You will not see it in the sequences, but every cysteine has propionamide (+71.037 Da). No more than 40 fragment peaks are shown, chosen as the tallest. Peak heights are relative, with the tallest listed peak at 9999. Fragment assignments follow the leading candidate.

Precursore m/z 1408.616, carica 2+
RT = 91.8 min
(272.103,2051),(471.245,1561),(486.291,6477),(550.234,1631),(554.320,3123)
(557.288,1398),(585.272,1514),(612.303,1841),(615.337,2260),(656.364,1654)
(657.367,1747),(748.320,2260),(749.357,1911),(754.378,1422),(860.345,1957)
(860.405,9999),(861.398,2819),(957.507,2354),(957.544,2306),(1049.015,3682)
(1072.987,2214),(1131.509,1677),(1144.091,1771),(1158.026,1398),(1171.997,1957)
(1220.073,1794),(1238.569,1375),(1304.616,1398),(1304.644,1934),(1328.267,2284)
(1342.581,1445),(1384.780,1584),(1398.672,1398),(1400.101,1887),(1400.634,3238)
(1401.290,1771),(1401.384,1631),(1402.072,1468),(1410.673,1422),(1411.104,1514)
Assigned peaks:
  748.320 y6
  861.398 y7 +I
  272.103 b2 +CP
  585.272 b5 +EAL
  860.405 b7 +FQ
  1304.644 b11
  1342.581 b23++
  1400.101 precursor-NH3++
Best match: CPEALFQPSFLGM(ox)ESCGIHETTFN
Estimated confidence: 65%

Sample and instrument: The sample originates from Homo sapiens. Experimental condition: material: cerebral cortex; clinical group: Alzheimer disease; extract: sarkosyl-insoluble fraction. Digest: trypsin. Spectra from timsTOF Pro.